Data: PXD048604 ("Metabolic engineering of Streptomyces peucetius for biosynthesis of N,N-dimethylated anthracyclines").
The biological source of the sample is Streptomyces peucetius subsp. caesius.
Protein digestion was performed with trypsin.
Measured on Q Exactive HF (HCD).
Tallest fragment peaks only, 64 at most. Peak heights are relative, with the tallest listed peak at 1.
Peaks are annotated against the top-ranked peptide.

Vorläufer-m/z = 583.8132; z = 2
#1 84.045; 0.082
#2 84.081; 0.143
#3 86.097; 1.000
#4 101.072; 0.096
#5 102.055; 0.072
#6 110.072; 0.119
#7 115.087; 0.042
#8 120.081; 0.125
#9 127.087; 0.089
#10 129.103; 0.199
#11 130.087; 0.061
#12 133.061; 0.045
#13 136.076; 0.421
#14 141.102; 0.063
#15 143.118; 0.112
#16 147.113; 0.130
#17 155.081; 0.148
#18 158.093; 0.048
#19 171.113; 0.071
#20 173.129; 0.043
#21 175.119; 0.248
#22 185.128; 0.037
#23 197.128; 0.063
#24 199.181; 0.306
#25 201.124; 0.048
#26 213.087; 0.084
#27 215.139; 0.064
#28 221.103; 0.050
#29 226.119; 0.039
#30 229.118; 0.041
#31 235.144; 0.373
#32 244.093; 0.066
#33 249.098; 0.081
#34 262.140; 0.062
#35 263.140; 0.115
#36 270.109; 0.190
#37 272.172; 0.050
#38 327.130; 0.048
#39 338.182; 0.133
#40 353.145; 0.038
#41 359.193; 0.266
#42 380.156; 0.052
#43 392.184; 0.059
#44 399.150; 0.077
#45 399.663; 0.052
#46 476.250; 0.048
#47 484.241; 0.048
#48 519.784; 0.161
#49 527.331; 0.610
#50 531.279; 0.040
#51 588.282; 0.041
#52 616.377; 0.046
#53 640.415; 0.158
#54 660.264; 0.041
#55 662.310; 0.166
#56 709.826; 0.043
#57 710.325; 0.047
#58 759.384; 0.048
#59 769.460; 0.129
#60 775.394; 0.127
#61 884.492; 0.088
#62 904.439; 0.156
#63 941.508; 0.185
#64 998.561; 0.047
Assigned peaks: immonium L/I at 86.097, y5 at 527.331, y1 at 175.119, int. PGD at 270.109, y9 at 941.508, y10^2 at 519.784, y6 at 640.415, y7 at 769.460, a2 at 101.072, y8 at 884.492, immonium E-18 at 84.045, int. PGDE at 399.150, immonium E at 102.055, b5-18 at 380.156, int. GPGD at 327.130, y1-17 at 158.093, b3 at 226.119
Peptide matches:
  AGPGDELPAALR (prob. 0.99)
Modifications: none | Explained intensity: 41% | Bonds covered: 7 of 11 | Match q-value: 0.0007 | Peptide ends: one end was not made by the enzyme | Residues the ladder does not order: A1-G2, P8-L11